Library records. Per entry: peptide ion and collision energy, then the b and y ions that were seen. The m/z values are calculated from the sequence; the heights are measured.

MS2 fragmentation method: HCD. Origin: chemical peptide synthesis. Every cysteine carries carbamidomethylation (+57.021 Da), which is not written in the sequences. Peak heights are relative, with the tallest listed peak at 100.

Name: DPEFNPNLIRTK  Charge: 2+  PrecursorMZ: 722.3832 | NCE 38
147.113	2	y1
213.087	32	b2
248.160	4	y2
342.130	58	b3
404.262	10	y3
421.266	8	y7^2
478.288	1	y8^2
489.198	8	b4
517.346	10	y4
603.241	4	b5
630.430	7	y5
664.870	4	y11^2
744.473	9	y6
841.525	100	y7
955.568	40	y8
1102.637	27	y9
1196.606	1	b10
1231.679	9	y10

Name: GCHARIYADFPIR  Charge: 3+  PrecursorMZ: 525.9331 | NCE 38
175.119	43	y1
193.132	6	y3^2
218.059	7	b2
288.203	9	y2
291.632	40	b5^2
348.174	10	b6^2
355.118	6	b3
385.256	42	y3
426.155	3	b4
429.706	3	b7^2
465.224	3	b8^2
522.738	11	b9^2
532.324	100	y4
575.822	9	y9^2
582.257	14	b5
611.341	34	y10^2
647.351	20	y5
679.870	34	y11^2
695.341	7	b6
718.388	17	y6
858.404	2	b7
881.452	12	y7
994.536	8	y8
1044.468	12	b9

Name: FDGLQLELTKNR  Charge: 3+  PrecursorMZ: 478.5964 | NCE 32
175.119	11	y1
259.656	2	y4^2
263.103	42	b2
289.162	14	y2
316.198	9	y5^2
320.124	22	b3
380.719	6	y6^2
417.257	25	y3
433.208	1	b4
437.261	17	y7^2
501.291	37	y8^2
518.305	60	y4
557.833	13	y9^2
586.343	80	y10^2
631.389	68	y5
643.857	68	y11^2
760.431	100	y6
873.515	90	y7
1001.574	25	y8

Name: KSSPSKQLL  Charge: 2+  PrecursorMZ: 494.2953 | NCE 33
132.102	36	y1
216.134	47	b2
245.186	56	y2
303.166	25	b3
372.206	19	b7^2
386.732	6	y7^2
400.219	25	b4
428.748	47	b8^2
487.251	28	b5
501.340	17	y4
588.372	6	y5
615.346	100	b6
685.424	92	y6
743.405	42	b7
772.456	44	y7
856.489	14	b8
859.488	53	y8